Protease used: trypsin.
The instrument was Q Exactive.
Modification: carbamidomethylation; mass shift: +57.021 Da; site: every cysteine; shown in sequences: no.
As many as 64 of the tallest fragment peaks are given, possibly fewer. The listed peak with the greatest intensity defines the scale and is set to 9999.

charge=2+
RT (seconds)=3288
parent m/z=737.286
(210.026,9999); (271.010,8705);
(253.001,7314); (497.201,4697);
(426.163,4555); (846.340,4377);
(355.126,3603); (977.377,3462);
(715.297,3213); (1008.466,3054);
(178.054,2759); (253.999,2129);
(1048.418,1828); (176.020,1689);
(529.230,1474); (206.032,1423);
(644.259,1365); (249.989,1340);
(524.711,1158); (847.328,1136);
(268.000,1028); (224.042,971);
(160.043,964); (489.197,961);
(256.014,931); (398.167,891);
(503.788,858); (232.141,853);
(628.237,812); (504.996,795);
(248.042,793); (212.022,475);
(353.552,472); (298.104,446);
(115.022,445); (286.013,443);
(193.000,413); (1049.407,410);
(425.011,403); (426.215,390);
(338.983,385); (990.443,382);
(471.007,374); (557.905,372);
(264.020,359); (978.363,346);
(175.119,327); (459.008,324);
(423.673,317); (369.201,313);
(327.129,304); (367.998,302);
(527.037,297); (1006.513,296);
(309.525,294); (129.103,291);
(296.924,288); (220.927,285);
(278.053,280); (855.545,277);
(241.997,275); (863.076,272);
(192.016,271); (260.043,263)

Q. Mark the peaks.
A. 175.119 is y1, 232.141 is y2, 369.201 is y3, 529.230 is y4, 644.259 is y5, 715.297 is y6, 846.340 is y7, 423.673 is y7++, 977.377 is y8, 489.197 is y8++, 1048.418 is y9, 524.711 is y9++, 298.104 is b3, 355.126 is b4, 426.163 is b5, 497.201 is b6, 628.237 is b7, 327.129 is a4, 398.167 is a5

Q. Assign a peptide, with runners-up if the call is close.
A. (pyro)-QEGGAAMMADCHGR (99%)